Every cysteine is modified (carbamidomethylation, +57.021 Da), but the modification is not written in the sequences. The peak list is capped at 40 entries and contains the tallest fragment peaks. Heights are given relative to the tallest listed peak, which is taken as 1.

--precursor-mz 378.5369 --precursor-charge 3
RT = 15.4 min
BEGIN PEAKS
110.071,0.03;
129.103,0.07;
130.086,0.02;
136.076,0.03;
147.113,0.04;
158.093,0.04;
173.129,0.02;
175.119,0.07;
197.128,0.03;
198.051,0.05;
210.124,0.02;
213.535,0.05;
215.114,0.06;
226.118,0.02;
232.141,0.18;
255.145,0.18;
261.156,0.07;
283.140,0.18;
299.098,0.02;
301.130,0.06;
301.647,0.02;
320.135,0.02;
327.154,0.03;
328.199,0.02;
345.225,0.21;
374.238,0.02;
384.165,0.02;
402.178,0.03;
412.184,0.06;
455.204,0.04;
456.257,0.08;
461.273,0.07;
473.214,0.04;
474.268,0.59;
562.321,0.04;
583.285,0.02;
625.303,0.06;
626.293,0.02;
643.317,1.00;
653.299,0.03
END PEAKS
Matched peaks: y1 at 147.113, y2 at 261.156, y3 at 374.238, y4 at 461.273, y5 at 562.321, b2 at 301.130, b3 at 402.178, b4 at 473.214, y1-H2O at 129.103, y1-NH3 at 130.086, b3-H2O at 384.165, b4-H2O at 455.204, imm H at 110.071, imm Y at 136.076
Proposed peptide: YHTAVTSLNK
Confidence: fairly confident, 90%
Mass error: +1.1 ppm
Backbone bonds with an ion: 8 of 9
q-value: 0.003
Observed mass: 1132.589 Da

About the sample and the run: This one is from Xenopus laevis. Conditions of this sample: material: calvaria bone (frontoparietal); time: stage NF60 (metamorphic tadpole). Protease used: trypsin. Spectra from Q Exactive HF-X, fragmentation method HCD.